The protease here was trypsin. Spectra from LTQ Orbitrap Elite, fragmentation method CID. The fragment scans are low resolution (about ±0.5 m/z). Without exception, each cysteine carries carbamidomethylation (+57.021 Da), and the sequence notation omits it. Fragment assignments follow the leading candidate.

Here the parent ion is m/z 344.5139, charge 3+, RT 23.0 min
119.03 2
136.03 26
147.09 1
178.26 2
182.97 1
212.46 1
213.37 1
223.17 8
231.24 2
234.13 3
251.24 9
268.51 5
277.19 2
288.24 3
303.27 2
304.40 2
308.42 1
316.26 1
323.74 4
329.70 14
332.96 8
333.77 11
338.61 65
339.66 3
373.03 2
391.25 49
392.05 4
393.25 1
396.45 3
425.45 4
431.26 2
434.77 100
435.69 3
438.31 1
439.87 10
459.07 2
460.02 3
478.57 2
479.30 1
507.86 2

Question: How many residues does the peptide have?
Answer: 8 residues long.

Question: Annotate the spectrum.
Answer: 434.77 y7(2+), 338.61 prec-H2O(3+), 391.25 y6(2+), 136.03 immonium Y, 333.77 y5(2+), 251.24 b2, 425.45 y3, 288.24 y2

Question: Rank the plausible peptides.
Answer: YSDIQHIR
Confidence: high

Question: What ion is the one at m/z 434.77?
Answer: The ion at m/z 434.77 is y7(2+), corresponding to the last 7 residues (SDIQHIR), charge 2+.

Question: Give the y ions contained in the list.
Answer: y2, y3, y5, y6 and y7.

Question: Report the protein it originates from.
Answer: Phosphoglucan phosphatase DSP4, chloroplastic (DSP4, Q9FEB5), residues 154 to 161 (other genes whose proteins hold it: 2).